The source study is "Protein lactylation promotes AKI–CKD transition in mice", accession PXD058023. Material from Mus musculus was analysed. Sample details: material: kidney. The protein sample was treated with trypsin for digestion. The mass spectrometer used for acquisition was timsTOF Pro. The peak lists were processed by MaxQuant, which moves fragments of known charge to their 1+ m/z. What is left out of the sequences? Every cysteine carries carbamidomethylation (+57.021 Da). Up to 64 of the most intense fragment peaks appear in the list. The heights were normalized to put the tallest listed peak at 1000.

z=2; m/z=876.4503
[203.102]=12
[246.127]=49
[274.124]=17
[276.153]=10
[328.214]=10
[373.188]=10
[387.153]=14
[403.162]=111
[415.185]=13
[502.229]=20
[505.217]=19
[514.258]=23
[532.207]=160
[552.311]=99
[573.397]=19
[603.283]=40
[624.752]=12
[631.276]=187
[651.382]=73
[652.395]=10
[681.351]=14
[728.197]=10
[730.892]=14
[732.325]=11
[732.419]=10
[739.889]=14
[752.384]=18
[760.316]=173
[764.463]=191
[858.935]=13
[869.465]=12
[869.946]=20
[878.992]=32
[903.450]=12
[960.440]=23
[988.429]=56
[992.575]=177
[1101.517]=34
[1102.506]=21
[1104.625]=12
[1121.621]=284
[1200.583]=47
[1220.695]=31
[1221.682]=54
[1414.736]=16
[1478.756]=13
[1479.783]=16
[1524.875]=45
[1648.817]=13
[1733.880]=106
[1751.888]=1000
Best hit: CLEEVEDLIVK[+86.0368]YR
Est. probability: 85%
Not ruled out: none
Elemental formula: C77H126N18O26S | Monoisotopic mass: 1750.8811 Da | Explained intensity: 83% | Protein: 4-aminobutyrate aminotransferase, mitochondrial (Abat, P61922) | Position in protein: 269-281 | Species: Mus musculus | Residues the ladder does not order: C1-L2, D7-L8, Y12-R13
Fragment ions:
[203.102]=12 unknown
[246.127]=49 a2
[274.124]=17 b2
[276.153]=10 unknown
[328.214]=10 unknown
[373.188]=10 unknown
[387.153]=14 unknown
[403.162]=111 b3
[415.185]=13 unknown
[502.229]=20 unknown
[505.217]=19 unknown
[514.258]=23 unknown
[532.207]=160 b4
[552.311]=99 y3
[573.397]=19 unknown
[603.283]=40 a5
[624.752]=12 unknown
[631.276]=187 b5
[651.382]=73 y4
[652.395]=10 unknown
[681.351]=14 unknown
[728.197]=10 unknown
[730.892]=14 y11-18^2
[732.325]=11 a6
[732.419]=10 unknown
[739.889]=14 y11^2
[752.384]=18 unknown
[760.316]=173 b6
[764.463]=191 y5
[858.935]=13 unknown
[869.465]=12 unknown
[869.946]=20 unknown
[878.992]=32 unknown
[903.450]=12 unknown
[960.440]=23 a8
[988.429]=56 b8
[992.575]=177 y7
[1101.517]=34 b9
[1102.506]=21 unknown
[1104.625]=12 unknown
[1121.621]=284 y8
[1200.583]=47 b10
[1220.695]=31 y9
[1221.682]=54 unknown
[1414.736]=16 b11
[1478.756]=13 y11
[1479.783]=16 unknown
[1524.875]=45 unknown
[1648.817]=13 unknown
[1733.880]=106 unknown
[1751.888]=1000 p